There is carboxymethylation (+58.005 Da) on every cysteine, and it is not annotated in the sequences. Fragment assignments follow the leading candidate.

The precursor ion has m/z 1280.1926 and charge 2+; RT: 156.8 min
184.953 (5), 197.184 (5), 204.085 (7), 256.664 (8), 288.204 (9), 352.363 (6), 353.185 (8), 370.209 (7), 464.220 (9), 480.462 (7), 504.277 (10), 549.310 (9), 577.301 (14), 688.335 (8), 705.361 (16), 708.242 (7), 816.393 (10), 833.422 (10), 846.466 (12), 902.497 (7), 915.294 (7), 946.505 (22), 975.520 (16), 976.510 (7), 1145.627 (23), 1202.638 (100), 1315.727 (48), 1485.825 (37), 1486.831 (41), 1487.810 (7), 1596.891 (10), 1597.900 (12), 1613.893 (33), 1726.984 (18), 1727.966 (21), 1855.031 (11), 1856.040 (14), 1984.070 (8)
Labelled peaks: 288.204: y2, 370.209: internal QLQ, 464.220: b4, 504.277: y4, 549.310: a5, 577.301: b5, 688.335: b6-NH3, 705.361: b6, 816.393: b7-NH3, 833.422: b7, 846.466: y7, 946.505: b8, 975.520: y8, 1145.627: y10, 1202.638: y11, 1315.727: y12, 1485.825: y14, 1486.831: y14 isotope, 1613.893: y15, 1726.984: y16, 1855.031: y17, 1856.040: y17 isotope
Sequence: YATQLQQIQGLIGGLETQLSELR [almost certain, 99%]
Mods: none
Calculated mass: 2558.3704 Da
Precursor error: +0.1 ppm
Explained intensity: 78%
Bonds covered: 13 of 22
Precursor neutral mass: 2558.371 Da

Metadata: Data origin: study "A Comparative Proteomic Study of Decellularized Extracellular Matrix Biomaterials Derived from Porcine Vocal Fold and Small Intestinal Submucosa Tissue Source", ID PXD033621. Organism: Sus scrofa. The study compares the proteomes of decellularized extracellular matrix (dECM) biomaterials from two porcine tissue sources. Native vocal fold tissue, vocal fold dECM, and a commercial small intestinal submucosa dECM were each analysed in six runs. Recorded for this sample: material: vocal fold; treatment: decellularized. Proteins were proteolysed with trypsin. Tandem mass spectra were obtained on Orbitrap Fusion.